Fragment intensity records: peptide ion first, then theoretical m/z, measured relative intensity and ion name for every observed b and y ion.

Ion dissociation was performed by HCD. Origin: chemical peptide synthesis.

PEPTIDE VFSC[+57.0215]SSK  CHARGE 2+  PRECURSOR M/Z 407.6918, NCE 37
> 147.113 480 (y1)
> 234.145 480 (y2)
> 247.144 60 (b2)
> 321.177 659 (y3)
> 481.208 330 (y4)
> 568.240 999 (y5)
> 715.308 380 (y6)

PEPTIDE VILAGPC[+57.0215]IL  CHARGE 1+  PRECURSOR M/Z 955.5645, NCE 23
> 326.244 50 (b3)
> 397.281 40 (b4)
> 454.302 50 (b5)
> 502.269 849 (y4)
> 551.355 20 (b6)
> 559.291 869 (y5)
> 630.328 889 (y6)
> 711.386 380 (b7)
> 743.412 689 (y7)
> 824.470 999 (b8)

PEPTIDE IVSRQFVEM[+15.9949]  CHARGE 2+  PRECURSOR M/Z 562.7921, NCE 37
> 166.053 999 (y1)
> 213.160 170 (b2)
> 292.679 30 (b5^2)
> 295.096 140 (y2)
> 300.192 20 (b3)
> 394.164 40 (y3)
> 456.293 250 (b4)
> 584.352 220 (b5)
> 731.420 669 (b6)
> 830.488 490 (b7)
> 912.424 460 (y7)
> 959.531 420 (b8)
> 1011.493 130 (y8)

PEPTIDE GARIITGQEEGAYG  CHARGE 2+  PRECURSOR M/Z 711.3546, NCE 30
> 129.066 10 (b2)
> 239.103 879 (y2)
> 285.167 60 (b3)
> 310.140 30 (y3)
> 367.161 20 (y4)
> 398.251 50 (b4)
> 399.235 50 (b8^2)
> 463.756 120 (b9^2)
> 496.204 20 (y5)
> 511.335 290 (b5)
> 528.278 110 (b10^2)
> 556.788 260 (b11^2)
> 592.307 60 (b12^2)
> 612.383 170 (b6)
> 625.246 10 (y6)
> 669.404 60 (b7)
> 673.839 20 (b13^2)
> 797.463 260 (b8)
> 926.505 210 (b9)
> 1055.548 210 (b10)
> 1112.569 190 (b11)
> 1183.607 999 (b12)